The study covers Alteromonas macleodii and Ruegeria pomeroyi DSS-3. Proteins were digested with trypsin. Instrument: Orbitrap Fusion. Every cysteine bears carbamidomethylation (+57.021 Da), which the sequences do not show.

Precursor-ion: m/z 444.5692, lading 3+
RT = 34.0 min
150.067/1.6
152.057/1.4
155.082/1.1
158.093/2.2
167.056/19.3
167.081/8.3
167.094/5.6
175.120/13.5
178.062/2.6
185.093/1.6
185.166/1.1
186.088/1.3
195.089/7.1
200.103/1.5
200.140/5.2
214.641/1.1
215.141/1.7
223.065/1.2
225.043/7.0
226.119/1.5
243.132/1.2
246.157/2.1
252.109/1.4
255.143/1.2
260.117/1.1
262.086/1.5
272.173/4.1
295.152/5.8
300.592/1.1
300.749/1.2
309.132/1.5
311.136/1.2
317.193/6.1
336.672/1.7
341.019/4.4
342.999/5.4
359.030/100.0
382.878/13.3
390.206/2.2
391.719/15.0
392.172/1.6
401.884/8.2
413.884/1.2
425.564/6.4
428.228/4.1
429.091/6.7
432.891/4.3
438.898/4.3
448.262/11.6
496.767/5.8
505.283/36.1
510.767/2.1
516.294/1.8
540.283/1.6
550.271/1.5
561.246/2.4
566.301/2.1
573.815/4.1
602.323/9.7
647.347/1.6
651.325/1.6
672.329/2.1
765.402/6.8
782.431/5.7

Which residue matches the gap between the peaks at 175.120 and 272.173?
Subtraction gives 97.053, which matches the residue mass of proline (P) (97.053).

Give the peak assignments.
175.120,y1
272.173,y2
214.641,y3²⁺
782.431,y6
391.719,y6²⁺
448.262,y7²⁺
505.283,y8²⁺
573.815,y9²⁺
382.878,y9³⁺
602.323,y10²⁺
401.884,y10³⁺
425.564,y11³⁺
186.088,b3
550.271,b6
255.143,y2-NH3
765.402,y6-NH3
496.767,y8-NH3²⁺
158.093,a3
438.898,precursor-NH3³⁺
309.132,int. GHN

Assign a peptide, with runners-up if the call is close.
#1 GAGHNLPQERPR (high)